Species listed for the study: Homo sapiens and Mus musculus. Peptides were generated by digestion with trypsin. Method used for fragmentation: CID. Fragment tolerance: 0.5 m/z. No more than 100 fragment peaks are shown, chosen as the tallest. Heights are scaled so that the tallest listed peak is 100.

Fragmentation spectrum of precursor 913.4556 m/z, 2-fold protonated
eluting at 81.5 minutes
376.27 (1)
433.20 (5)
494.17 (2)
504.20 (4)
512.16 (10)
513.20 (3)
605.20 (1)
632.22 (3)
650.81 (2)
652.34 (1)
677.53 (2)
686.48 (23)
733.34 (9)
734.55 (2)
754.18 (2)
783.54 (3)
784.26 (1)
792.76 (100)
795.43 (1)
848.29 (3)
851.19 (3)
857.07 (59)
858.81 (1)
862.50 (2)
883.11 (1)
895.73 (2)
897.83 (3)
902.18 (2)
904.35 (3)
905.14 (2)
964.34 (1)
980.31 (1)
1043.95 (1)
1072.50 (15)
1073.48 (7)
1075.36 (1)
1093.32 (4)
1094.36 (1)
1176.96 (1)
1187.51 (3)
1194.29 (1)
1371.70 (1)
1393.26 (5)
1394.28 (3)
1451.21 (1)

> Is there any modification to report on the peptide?
Yes. To be listed: acetylation on the N-terminus and a TMT 6/10/11-plex tag on K15.

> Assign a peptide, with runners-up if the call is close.
[Acetyl]-AEPDPSDPLETQAGK[TMT6plex] [confident, 99%]

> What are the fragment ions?
- y2, 433.20
- y3, 504.20
- y4, 632.22
- y11 2+, 686.48
- y5, 733.34
- b7, 754.18
- y13 2+, 792.76
- b8, 851.19
- y14 2+, 857.07
- y6, 862.50
- precursor-H2O 2+, 904.35
- b9, 964.34
- y8, 1072.50
- y8 isotope, 1073.48
- b10-H2O, 1075.36
- b10, 1093.32
- b10 isotope, 1094.36
- y9, 1187.51

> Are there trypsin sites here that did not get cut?
Zero missed sites.

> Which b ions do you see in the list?
b7, b8, b9 and b10.

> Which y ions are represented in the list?
y2, y3, y4, y5, y6, y8, y9, y11, y13 and y14.